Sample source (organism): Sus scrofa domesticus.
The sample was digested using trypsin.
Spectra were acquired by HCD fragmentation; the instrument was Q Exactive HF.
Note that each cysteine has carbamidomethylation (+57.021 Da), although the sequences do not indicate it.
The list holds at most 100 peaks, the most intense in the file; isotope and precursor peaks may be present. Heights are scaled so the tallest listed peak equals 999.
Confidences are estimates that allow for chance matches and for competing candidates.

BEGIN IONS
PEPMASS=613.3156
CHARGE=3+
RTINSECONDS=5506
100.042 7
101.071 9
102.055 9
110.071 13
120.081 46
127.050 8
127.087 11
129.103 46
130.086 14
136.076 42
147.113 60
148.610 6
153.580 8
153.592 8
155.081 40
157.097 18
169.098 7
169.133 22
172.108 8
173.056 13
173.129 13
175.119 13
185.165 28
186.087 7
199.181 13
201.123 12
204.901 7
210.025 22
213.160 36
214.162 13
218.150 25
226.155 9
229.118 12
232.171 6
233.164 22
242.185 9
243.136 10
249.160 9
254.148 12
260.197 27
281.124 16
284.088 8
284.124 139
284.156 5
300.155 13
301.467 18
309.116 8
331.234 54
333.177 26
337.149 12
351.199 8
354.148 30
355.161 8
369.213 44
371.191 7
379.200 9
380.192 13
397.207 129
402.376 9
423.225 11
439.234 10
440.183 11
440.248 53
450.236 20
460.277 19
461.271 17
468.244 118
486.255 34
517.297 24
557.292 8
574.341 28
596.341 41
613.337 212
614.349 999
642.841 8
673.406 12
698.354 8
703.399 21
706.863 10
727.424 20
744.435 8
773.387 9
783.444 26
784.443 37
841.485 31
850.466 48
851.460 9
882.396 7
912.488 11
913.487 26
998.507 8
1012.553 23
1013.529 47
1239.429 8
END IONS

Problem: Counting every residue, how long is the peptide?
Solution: The peptide has 17 residues.

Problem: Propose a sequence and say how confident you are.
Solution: GDGPVQGTIYFELKGEK
Reliability: near certain

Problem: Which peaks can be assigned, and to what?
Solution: 147.113 y1 +K | 333.177 y3 +GE | 461.271 y4 +K | 703.399 y6 +EL | 850.466 y7 +F | 1013.529 y8 +Y | 642.841 y11 2+ +GTI | 173.056 b2 +GD | 129.103 y1-H2O | 130.086 y1-NH3 | 698.354 y12-NH3 2+ | 309.116 b4-H2O | 773.387 b15-NH3 2+ | 101.071 Imm-Q | 102.055 Imm-E | 120.081 Imm-F | 136.076 Imm-Y

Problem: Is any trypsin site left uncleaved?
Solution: The peptide has 1, after K14.